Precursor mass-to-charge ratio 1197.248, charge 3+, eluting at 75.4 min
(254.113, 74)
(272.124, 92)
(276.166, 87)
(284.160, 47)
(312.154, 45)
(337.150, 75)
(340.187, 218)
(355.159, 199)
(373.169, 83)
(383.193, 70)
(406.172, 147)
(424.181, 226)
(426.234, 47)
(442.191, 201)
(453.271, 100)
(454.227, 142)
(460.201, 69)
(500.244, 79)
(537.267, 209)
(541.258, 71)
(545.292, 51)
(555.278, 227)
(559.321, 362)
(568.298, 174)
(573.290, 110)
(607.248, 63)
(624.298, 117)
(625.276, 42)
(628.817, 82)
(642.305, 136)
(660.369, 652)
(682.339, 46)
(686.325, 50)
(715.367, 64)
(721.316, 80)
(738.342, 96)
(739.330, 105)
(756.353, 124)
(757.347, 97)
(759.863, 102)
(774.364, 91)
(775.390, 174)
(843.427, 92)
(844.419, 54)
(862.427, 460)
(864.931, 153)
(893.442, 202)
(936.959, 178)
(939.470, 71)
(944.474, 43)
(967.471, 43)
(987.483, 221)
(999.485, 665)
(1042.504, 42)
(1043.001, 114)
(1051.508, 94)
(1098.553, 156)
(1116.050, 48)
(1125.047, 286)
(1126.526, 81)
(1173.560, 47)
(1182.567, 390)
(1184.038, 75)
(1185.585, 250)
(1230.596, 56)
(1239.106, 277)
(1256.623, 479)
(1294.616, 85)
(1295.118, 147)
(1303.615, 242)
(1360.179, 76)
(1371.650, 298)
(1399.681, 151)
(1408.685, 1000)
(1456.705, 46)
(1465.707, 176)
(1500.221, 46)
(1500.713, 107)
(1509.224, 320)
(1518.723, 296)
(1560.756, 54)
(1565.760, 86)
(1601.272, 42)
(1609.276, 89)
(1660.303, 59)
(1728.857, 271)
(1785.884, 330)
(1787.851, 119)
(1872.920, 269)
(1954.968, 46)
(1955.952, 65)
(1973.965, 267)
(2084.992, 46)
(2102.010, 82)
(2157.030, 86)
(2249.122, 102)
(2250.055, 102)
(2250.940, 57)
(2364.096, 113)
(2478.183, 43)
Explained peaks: b3-H2O (254.113); b3 (272.124); y2 (276.166); int. PSV (284.160); int. PIE (340.187); b4-H2O (355.159); b4 (373.169); b5-H2O (442.191); int. PIEI (453.271); int. NPIE (454.227); b5 (460.201); y9++ (500.244); y10-NH3++ (541.258); a6 (545.292); b6-H2O (555.278); y5 (559.321); int. PIEID (568.298); b6 (573.290); y12++ (628.817); b7-H2O (642.305); y6 (660.369); y13++ (686.325); int. PIEIDF (715.367); b8-H2O (756.353); b8-NH3 (757.347); y14++ (759.863); b8 (774.364); y7 (775.390); y8-H2O (844.419); y8 (862.427); y16++ (864.931); y17++ (893.442); y18++ (936.959); b10-NH3 (967.471); y19++ (987.483); y9 (999.485); y20-H2O++ (1042.504); y20-NH3++ (1043.001); y20++ (1051.508); y10 (1098.553); y21-H2O++ (1116.050); y21++ (1125.047); y22-H2O++ (1173.560); y22++ (1182.567); y11 (1185.585); y23-NH3++ (1230.596); y23++ (1239.106); y12 (1256.623); y24-H2O++ (1294.616); y24-NH3++ (1295.118); y24++ (1303.615); y25++ (1360.179); y13 (1371.650); b27-NH3++ (1399.681); y26++ (1408.685); b28-H2O++ (1456.705); b28++ (1465.707); y28-H2O++ (1500.221); y14-H2O (1500.713); y28++ (1509.224); y14 (1518.723); y29++ (1565.760); y30++ (1609.276); y16 (1728.857); y17 (1785.884); b17-NH3 (1787.851); y18 (1872.920); y19-H2O (1955.952); y19 (1973.965); y20-NH3 (2084.992); y20 (2102.010); y22 (2364.096)
Potential peptides:
#1 EAATSLSNPIEIDFQTSGPIFN(+0.98)ASVHSDTPSVTR (99%)
PTMs: deamidation on N22
Molecular formula: C155H241N41O57
Monoisotopic mass: 3588.7220 Da
Backbone bonds with an ion: 26 of 33
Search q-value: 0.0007
Protein match: Prostaglandin F2 receptor negative regulator (Ptgfrn, A0A9J7J584)
Protein positions: 826-859
Measured neutral mass: 3588.722 Da

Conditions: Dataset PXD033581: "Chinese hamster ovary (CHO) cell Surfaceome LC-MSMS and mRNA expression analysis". Sample organism: Cricetulus griseus. Conditions of this sample: strain: CHO cells; material: cells; extract: cell surface capture N-glycopeptides (biotin hydrazide, streptavidin, PNGaseF release). Proteins were cut into peptides with trypsin. The mass spectrometer was Q Exactive HF-X.